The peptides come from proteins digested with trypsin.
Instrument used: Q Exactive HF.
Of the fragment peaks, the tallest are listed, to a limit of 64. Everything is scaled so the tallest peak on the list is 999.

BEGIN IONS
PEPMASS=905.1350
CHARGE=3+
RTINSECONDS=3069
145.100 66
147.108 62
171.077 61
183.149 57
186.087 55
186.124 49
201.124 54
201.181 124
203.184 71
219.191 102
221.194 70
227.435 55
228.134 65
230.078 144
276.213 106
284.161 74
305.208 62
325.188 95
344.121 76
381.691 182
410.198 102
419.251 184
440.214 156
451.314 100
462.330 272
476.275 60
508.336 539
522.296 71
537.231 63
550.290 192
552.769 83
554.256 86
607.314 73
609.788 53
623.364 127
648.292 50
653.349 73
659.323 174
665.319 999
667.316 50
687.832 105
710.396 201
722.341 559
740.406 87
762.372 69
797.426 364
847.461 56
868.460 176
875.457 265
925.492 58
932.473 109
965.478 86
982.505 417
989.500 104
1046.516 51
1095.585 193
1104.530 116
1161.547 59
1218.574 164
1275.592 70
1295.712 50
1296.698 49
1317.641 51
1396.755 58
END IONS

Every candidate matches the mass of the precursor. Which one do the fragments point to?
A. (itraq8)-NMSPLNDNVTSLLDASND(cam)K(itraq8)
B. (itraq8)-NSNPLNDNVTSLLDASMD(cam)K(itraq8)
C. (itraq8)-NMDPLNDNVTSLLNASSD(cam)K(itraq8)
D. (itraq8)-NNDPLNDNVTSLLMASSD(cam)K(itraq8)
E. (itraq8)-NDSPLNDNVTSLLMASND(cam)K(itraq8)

Candidate C: (itraq8)-NMDPLNDNVTSLLNASSD(cam)K(itraq8).

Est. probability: 0.90
Peak annotations: 186.09 is internal-NA, 201.12 is internal-VT, 228.13 is internal-LN, 230.08 is internal-ND, 325.19 is internal-PLN, 344.12 is internal-NDN, 419.25 is b(1), 440.21 is internal-DPLN, 451.31 is y(1), 522.30 is a(2), 550.29 is b(2), 554.26 is internal-PLNDN, 623.36 is y(2), 648.29 is b(3)-NH3, 665.32 is b(3), 710.40 is y(3), 762.37 is b(4), 797.43 is y(4), 847.46 is a(5), 868.46 is y(5), 875.46 is b(5), 965.48 is y(6)-NH3, 982.51 is y(6), 989.50 is b(6), 1095.59 is y(7), 1104.53 is b(7), 1218.57 is b(8), 1295.71 is y(9), 1317.64 is b(9), 1396.76 is y(10)